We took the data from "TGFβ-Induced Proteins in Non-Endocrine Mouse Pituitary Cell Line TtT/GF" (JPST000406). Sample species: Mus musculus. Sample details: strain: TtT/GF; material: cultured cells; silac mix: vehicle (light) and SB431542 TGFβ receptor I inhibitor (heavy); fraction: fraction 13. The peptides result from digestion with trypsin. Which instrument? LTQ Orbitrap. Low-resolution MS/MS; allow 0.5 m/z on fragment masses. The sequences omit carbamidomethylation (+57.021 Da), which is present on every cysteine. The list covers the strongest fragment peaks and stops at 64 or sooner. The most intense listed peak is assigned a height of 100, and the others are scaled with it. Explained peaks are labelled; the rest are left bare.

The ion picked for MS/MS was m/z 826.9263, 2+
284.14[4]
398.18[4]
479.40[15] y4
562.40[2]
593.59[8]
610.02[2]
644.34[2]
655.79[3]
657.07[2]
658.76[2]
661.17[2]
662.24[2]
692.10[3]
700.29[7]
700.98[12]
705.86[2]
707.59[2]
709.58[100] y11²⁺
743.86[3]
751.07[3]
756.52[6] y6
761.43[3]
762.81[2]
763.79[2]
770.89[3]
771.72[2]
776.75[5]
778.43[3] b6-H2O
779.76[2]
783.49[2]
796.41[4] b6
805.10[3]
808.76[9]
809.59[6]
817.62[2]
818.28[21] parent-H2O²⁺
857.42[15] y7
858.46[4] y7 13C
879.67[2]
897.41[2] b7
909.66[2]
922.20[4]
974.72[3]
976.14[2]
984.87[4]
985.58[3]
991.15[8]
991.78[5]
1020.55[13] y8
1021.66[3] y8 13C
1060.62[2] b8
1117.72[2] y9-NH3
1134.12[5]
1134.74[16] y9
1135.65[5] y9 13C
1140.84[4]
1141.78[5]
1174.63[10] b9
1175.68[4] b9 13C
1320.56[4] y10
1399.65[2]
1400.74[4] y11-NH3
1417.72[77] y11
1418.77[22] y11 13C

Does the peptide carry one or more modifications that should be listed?
Yes, the peptide is modified: a heavy SILAC label on K2 and a heavy SILAC label on K13.

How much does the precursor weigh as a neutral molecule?
1651.838 Da, obtained as 2 × (m/z − 1.00728).

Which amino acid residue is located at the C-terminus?
The residue is lysine (K).

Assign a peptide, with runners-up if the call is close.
{"TK[Label:13C(6)]PWNYTYNPQTK[Label:13C(6)]": 0.99}

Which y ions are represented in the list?
y4, y6, y7, y8, y9, y10 and y11.

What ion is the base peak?
Ion: y11²⁺. m/z: 709.58. Corresponds to the last 11 residues (PWNYTYNPQTK), charge 2+.